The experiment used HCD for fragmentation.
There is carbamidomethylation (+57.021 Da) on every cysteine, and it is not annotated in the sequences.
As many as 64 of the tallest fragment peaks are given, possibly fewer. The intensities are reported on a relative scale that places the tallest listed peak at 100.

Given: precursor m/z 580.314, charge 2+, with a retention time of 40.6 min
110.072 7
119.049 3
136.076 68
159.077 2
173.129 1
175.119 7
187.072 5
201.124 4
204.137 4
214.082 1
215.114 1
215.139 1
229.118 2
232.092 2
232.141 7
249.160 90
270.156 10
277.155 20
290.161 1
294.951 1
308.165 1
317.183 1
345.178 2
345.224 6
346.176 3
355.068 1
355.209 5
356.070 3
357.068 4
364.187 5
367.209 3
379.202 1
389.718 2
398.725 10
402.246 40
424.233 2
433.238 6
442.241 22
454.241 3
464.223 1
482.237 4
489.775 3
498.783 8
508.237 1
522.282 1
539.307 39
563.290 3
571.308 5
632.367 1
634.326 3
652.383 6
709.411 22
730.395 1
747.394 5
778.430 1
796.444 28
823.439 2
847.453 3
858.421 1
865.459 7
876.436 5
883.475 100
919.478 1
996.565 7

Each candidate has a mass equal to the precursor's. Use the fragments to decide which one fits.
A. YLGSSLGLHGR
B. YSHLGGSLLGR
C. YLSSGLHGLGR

Option C, YLSSGLHGLGR.

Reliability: 99%
Peaks accounted for: H immonium 110.072, Y immonium 136.076, int(LS-CO) 173.129, y1 175.119, int(LS) 201.124, int(SSG-H2O) 214.082, y2-NH3 215.114, int(SSG) 232.092, y2 232.141, a2 249.160, y5²⁺ 270.156, b2 277.155, int(LSSG) 345.178, y3 345.224, b3-H2O 346.176, y7²⁺ 355.209, b3 364.187, y8-H2O²⁺ 389.718, y8²⁺ 398.725, y4 402.246, y9-H2O²⁺ 433.238, y9²⁺ 442.241, y10-H2O²⁺ 489.775, y10²⁺ 498.783, b5 508.237, y5-NH3 522.282, y5 539.307, p-H2O²⁺ 571.308, y6 652.383, y7 709.411, y8-H2O 778.430, y8 796.444, y9-H2O 865.459, y9 883.475, y10 996.565